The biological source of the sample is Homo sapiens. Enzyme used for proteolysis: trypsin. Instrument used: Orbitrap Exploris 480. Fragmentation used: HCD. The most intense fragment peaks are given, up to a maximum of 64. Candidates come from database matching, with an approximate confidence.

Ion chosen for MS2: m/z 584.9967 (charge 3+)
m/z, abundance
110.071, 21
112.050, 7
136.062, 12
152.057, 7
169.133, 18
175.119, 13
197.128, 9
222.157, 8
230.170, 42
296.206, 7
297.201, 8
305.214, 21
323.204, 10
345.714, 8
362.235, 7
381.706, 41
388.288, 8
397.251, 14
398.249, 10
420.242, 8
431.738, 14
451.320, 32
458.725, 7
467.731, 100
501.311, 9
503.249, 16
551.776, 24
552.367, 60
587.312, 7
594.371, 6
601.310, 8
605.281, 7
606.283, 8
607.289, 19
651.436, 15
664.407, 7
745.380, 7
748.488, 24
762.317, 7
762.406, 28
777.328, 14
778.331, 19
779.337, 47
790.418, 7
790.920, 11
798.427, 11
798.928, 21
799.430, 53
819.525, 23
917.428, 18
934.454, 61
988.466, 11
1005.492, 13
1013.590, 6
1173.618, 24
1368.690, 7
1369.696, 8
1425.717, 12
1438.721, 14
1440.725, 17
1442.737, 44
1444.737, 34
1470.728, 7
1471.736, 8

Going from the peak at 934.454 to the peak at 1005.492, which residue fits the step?
The observed gap, 71.038, agrees with the residue mass of alanine (A), 71.037.

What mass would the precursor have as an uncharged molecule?
The neutral mass is 1751.968 Da, from (m/z − 1.00728) × 3.

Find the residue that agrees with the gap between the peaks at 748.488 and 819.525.
The two peaks differ by 71.037; this matches alanine (A), residue mass 71.037.

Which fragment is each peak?
451.320: y1 | 552.367: y2 | 651.436: y3 | 748.488: y4 | 819.525: y5 | 362.235: b1 | 762.406: b4 | 381.706: b4^2+ | 934.454: b6 | 467.731: b6^2+ | 1005.492: b7 | 503.249: b7^2+ | 551.776: b8^2+ | 601.310: b9^2+ | 501.311: b2-NH3 | 745.380: b4-NH3 | 917.428: b6-NH3 | 458.725: b6-H2O^2+ | 988.466: b7-NH3 | 169.133: int. PV-CO | 197.128: int. PV | 305.214: cleaved tag

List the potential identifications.
[TMTpro]-GREDGDAPVTK[TMTpro] (almost certain)

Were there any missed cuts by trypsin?
1, namely after R2.

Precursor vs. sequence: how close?
A theoretical m/z of 584.9960 puts the error at +1.1 ppm.